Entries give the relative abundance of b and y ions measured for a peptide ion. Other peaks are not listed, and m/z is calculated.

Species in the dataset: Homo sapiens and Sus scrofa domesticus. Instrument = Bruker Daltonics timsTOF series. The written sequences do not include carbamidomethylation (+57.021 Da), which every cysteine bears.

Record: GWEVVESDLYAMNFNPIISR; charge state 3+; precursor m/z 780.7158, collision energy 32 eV
244.108[622] b2;
262.151[302] y2;
350.211[634] y6(2+);
373.151[448] b3;
472.219[395] b4;
480.767[459] y8(2+);
488.319[541] y4;
546.287[262] y9(2+);
571.287[238] b5;
585.372[1000] y5;
663.337[343] y11(2+);
699.415[360] y6;
700.330[360] b6;
787.362[273] b7;
820.909[395] y14(2+);
846.483[465] y7;
885.430[366] y15(2+);
902.389[203] b8;
934.964[192] y16(2+);
960.526[372] y8;
984.498[349] y17(2+);
1015.473[151] b9;
1091.567[203] y9;
1162.604[320] y10;
1178.536[256] b10;
1249.573[233] b11;
1380.614[186] b12

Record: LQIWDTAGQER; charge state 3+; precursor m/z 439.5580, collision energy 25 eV
355.234[562] b3;
432.220[822] y3;
489.242[1000] y4;
541.313[644] b4;
560.279[959] y5;
656.340[753] b5;
661.326[891] y6;
757.388[835] b6;
776.353[603] y7;
962.433[479] y8

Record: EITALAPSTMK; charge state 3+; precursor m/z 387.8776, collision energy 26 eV
243.134[196] b2;
278.153[148] y2;
282.147[385] y5(2+);
344.182[226] b3;
379.201[667] y3;
415.219[396] b4;
466.233[374] y4;
563.286[1000] y5;
634.323[159] y6;
747.407[300] y7

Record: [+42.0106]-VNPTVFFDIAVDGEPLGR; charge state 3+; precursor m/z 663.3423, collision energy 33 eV
256.129[699] b2;
442.277[1000] y4;
553.298[914] b5;
571.320[376] y5;
628.341[656] y6;
743.368[484] y7;
842.437[505] y8;
866.949[764] y16(2+)

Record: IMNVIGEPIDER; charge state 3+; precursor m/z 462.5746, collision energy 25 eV
304.162[395] y2;
359.175[420] b3;
419.188[302] y3;
458.243[399] b4;
532.273[357] y4;
628.349[160] b6;
629.325[1000] y5;
815.389[147] y7;
928.473[84] y8

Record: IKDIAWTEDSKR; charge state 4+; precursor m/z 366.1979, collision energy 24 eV
357.213[815] b3;
390.246[534] y3;
505.273[796] y4;
541.334[660] b5;
553.285[835] y9(2+);
634.315[524] y5;
735.363[1000] y6

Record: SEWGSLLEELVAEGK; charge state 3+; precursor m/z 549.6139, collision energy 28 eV
404.214[427] y4;
460.183[512] b4;
503.282[646] y5;
616.366[915] y6;
745.409[427] y7;
773.383[902] b7;
874.452[585] y8;
902.425[622] b8;
987.536[1000] y9;
1031.468[524] b9

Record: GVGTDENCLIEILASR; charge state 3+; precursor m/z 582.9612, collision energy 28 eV
333.188[889] y3;
446.272[611] y4;
559.356[944] y5;
673.279[861] b7;
688.399[1000] y6;
801.483[555] y7;
833.309[278] b8;
946.393[750] b9;
1059.478[264] b10;
1188.520[750] b11

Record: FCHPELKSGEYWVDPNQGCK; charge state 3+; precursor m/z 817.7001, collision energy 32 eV
352.163[830] y6(2+);
445.165[547] b3;
633.782[1000] y10(2+);
703.319[594] y6;
767.843[500] b12(2+);
784.345[727] b6;
817.377[821] b13(2+);
818.346[613] y7;
874.891[802] b14(2+);
917.415[434] y8;
1103.494[443] y9;
1348.599[717] b11

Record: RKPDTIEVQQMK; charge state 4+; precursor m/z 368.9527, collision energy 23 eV
278.153[803] y2;
299.669[819] b5(2+);
356.211[394] b6(2+);
382.256[268] b3;
406.212[409] y3;
420.732[590] b7(2+);
438.236[402] y7(2+);
497.283[425] b4;
534.270[669] y4;
598.325[441] b10(2+);
598.331[1000] b5;
633.339[575] y5;
711.415[409] b6;
840.457[157] b7;
875.466[189] y7

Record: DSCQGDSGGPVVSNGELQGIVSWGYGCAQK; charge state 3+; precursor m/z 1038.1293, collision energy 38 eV
485.216[1000] y8(2+);
491.155[511] b4;
506.239[336] y4;
563.261[344] y5;
663.204[221] b6;
726.324[420] y6;
727.348[405] y13(2+);
750.236[420] b7;
783.345[473] y7;
864.279[221] b9;
969.425[412] y8;
977.460[916] y18(2+);
1056.457[481] y9;
1060.400[137] b11;
1155.525[466] y10;
1159.468[382] b12;
1225.592[740] y24(2+);
1325.631[76] y12

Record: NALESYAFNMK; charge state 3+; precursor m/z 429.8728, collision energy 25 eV
278.153[625] y2;
299.171[802] b3;
392.196[833] y3;
428.214[573] b4;
515.246[542] b5;
539.265[833] y4;
610.302[1000] y5;
749.346[229] b7;
773.365[562] y6;
860.397[500] y7